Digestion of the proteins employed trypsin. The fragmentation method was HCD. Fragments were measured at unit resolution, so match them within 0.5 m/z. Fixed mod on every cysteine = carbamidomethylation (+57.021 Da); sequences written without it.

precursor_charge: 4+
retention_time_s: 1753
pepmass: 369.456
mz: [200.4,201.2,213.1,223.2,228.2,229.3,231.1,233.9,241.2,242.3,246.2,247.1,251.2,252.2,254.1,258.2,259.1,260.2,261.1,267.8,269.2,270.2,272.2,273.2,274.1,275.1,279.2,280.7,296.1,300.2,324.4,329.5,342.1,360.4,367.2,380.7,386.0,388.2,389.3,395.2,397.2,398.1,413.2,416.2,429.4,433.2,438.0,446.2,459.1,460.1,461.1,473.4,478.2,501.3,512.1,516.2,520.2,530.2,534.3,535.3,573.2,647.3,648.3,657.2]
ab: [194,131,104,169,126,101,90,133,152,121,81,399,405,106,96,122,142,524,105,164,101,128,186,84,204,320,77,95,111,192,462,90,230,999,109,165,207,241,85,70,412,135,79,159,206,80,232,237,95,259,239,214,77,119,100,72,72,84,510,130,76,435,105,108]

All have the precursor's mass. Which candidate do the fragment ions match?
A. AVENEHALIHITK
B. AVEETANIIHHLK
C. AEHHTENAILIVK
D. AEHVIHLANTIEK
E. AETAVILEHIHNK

AVEETANIIHHLK, labeled B. The b and y ions that match come to 4 for A, 13 for B, 5 for C, 6 for D and 8 for E.

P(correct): 99%
Peaks accounted for: 260.2 y(2); 534.3 y(4); 324.4 y(5)²⁺; 647.3 y(5); 397.2 y(3); 438.0 y(7)²⁺; 473.4 y(8)²⁺; 300.2 b(3); 380.7 y(6)²⁺; 398.1 y(3) 13C; 535.3 y(4) 13C; 648.3 y(5) 13C; 530.2 b(5)